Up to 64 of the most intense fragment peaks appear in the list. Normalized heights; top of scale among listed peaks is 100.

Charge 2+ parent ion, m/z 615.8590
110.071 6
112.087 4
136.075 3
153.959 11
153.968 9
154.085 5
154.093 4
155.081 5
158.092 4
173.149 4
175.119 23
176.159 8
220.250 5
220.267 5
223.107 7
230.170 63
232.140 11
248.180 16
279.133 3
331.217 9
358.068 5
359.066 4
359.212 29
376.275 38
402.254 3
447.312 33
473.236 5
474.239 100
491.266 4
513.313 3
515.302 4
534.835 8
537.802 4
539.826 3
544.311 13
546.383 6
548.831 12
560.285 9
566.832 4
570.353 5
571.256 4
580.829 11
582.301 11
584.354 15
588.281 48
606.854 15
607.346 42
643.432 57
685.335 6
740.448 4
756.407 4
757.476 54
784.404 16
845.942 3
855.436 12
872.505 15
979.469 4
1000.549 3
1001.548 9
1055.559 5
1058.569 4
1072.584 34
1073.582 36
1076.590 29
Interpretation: (tmt)-EDNPVAK(tmt) (very high)
Modified residues: a TMT 6/10/11-plex tag on the N-terminus and a TMT 6/10/11-plex tag on K7 | Monoisotopic mass: 1229.7021 Da | Precursor error: +1.1 ppm | Intensity explained: 60% | From protein: Fumarate hydratase (DQK91_19500, A0A6M4XCU9) | Position in protein: 39-45 | Organism: Oceanidesulfovibrio marinus | Measured neutral mass: 1229.703 Da | Order not fixed by the main ion series: none
Peak identities:
230.170 → cleaved tag
331.217 → a1
359.212 → b1
376.275 → y1
447.312 → y2
474.239 → b2
546.383 → y3
560.285 → a3
571.256 → b3-NH3
588.281 → b3
606.854 → p-H2O++
607.346 → p-NH3++
643.432 → y4
685.335 → b4
740.448 → y5-NH3
756.407 → a5
757.476 → y5
784.404 → b5
855.436 → b6
872.505 → y6

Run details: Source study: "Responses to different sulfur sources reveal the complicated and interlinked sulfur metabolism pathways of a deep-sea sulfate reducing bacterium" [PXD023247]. The sample under study is from Oceanidesulfovibrio marinus. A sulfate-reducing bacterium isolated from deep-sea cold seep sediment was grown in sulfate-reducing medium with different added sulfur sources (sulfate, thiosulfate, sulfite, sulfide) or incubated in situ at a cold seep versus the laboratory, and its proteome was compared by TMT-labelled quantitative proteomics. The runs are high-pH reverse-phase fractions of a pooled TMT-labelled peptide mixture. Experimental condition: run type: fraction series; strain: CS1; material: cells. Protein digestion was performed with trypsin. MS/MS on Q Exactive Plus, fragmentation by HCD.